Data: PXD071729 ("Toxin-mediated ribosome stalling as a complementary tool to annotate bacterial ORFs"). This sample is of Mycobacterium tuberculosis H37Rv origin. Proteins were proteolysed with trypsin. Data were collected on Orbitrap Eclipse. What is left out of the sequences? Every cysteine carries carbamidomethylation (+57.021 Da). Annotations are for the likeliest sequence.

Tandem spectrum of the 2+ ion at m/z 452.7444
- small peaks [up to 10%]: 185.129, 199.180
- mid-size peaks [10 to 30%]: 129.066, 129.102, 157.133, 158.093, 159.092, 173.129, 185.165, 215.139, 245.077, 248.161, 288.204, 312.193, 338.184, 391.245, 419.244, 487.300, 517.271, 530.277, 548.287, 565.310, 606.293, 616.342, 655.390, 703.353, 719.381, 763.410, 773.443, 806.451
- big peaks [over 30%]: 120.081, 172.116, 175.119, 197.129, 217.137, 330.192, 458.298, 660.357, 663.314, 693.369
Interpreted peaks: 217.137 a2 | 458.298 y4 | 660.357 y6 | 248.161 y2 | 129.102 y1-H2O | 773.443 y7 | 312.193 int(PLT)
Putative peptide: MISDPLTK (very high, 99%)
Modified residues: none | Mass error: +0.8 ppm | Intensity explained: 29% | Organism: Mycobacterium tuberculosis | Precursor neutral mass: 903.474 Da | Stretches of unproven order: S3-D4, P5-L6, T7-K8